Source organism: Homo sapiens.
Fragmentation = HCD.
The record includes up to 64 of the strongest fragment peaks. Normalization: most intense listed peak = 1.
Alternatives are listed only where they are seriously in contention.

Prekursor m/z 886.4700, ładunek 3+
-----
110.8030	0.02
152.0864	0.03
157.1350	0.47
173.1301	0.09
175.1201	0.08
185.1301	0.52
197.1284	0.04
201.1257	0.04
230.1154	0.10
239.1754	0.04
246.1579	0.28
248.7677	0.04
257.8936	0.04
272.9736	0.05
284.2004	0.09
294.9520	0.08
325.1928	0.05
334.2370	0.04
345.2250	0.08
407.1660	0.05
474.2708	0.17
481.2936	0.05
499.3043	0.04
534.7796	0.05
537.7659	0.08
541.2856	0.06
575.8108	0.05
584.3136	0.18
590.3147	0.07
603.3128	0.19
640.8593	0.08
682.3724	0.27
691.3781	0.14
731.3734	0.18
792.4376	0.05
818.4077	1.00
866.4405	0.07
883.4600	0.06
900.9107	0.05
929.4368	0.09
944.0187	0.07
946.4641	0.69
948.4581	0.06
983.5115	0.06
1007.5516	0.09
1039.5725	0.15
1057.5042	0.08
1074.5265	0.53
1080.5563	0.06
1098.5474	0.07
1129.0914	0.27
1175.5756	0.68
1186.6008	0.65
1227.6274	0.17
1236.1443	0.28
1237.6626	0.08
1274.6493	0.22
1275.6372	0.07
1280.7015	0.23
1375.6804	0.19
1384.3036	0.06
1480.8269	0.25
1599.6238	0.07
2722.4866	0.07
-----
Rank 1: [+43.0058]-LRKNADTAKQLTVTQQSQEEVAR
Assignment confidence: fairly confident, 90%
Modifications: carbamylation on the N-terminus | From protein: Huntingtin-interacting protein 1-related protein (HIP1R, O75146) | Residues: 465-487 | Organism: Homo sapiens | Order not shown by the fragments: L1-L11
Ions assigned:
175.1201,y1
246.1579,y2
345.2250,y3
474.2708,y4
603.3128,y5
731.3734,y6
818.4077,y7
946.4641,y8
1074.5265,y9
537.7659,y9++
1175.5756,y10
1274.6493,y11
1375.6804,y12
929.4368,y8-NH3
1057.5042,y9-NH3
173.1301,internal TV-CO
201.1257,internal TV
230.1154,internal TQ